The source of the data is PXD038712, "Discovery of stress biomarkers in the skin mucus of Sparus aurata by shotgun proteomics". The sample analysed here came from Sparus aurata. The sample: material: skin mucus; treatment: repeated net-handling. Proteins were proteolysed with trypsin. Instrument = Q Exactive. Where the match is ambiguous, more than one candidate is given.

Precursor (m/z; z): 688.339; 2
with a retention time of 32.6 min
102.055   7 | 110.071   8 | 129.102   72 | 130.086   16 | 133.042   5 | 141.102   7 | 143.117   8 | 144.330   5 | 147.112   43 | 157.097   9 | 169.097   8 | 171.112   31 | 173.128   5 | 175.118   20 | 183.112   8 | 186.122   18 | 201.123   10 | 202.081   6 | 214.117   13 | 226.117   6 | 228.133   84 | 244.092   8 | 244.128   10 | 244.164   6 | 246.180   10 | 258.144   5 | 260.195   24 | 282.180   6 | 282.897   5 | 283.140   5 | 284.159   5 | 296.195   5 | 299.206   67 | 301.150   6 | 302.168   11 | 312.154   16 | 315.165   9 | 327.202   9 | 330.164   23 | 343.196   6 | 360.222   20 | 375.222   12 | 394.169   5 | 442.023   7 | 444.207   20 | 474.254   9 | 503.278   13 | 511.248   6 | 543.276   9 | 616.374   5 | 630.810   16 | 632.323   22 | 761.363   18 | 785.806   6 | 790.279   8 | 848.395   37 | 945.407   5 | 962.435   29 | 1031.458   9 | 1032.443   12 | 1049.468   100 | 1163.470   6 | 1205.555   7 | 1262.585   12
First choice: LGGVSNSEEQDIK - 0.99
Modified residues: none
Elemental formula: C56H94N16O24
Monoisotopic mass: 1374.6627 Da
Bond coverage: 12 of 12
Protein: E3 ubiquitin protein ligase (RNF20, A0A671WVH7)
Protein positions: 51-63
Residues the ladder does not order: none
Peak identities: y1 147.112, y2 260.195, y3 375.222, y4 503.278, y5 632.323, y6 761.363, y7 848.395, y8 962.435, y9 1049.468, y11 1205.555, y12 1262.585, b2 171.112, b3 228.133, b4 327.202, y1-H2O 129.102, y1-NH3 130.086, y8-NH3 945.407, y9-H2O 1031.458, y9-NH3 1032.443, b6-NH3 511.248, a2 143.117, a4 299.206, int GV 157.097, int SN 202.081, int GGV 214.117, int GVS-H2O 226.117, int QD 244.092, int GVS 244.128, int VSN-H2O 283.140, int VSN 301.150, immonium E 102.055